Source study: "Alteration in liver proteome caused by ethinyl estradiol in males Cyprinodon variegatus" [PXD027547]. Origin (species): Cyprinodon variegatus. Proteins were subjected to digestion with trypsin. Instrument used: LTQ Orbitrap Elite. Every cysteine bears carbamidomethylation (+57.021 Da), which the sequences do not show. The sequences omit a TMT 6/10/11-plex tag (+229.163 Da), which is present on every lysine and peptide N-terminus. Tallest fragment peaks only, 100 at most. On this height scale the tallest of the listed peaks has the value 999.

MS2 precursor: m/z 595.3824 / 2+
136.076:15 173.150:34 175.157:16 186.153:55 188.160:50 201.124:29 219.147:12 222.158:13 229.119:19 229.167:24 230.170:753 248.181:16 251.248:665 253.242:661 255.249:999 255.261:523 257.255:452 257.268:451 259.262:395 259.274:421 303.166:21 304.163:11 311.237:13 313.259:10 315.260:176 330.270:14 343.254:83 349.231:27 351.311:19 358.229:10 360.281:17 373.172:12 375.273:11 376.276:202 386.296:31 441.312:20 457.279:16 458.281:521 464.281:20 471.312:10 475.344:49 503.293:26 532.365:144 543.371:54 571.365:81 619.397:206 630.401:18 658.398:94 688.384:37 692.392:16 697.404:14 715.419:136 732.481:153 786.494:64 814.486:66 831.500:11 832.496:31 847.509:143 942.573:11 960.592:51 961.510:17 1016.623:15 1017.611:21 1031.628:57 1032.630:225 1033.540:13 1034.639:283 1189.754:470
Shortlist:
  IDISGVK, probability 0.99
Molecular formula: C48[13C]8H98N10[15N]2O15; Theoretical neutral mass: 1188.7484 Da; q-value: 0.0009; Protein match: Large ribosomal subunit protein eL6 (A0A3Q2EC37); Species: Cyprinodon variegatus; Order not fixed by the main ion series: none
Annotation:
- whole tag, 230.170
- a1, 315.260
- b1, 343.254
- y5-NH3(2+), 358.229
- internal DISG, 373.172
- y1, 376.276
- b2, 458.281
- y2, 475.344
- y3, 532.365
- a3, 543.371
- b3, 571.365
- y4, 619.397
- a4, 630.401
- b4, 658.398
- b5-H2O, 697.404
- b5, 715.419
- y5, 732.481
- a6, 786.494
- b6, 814.486
- y6, 847.509
- parent, 1189.754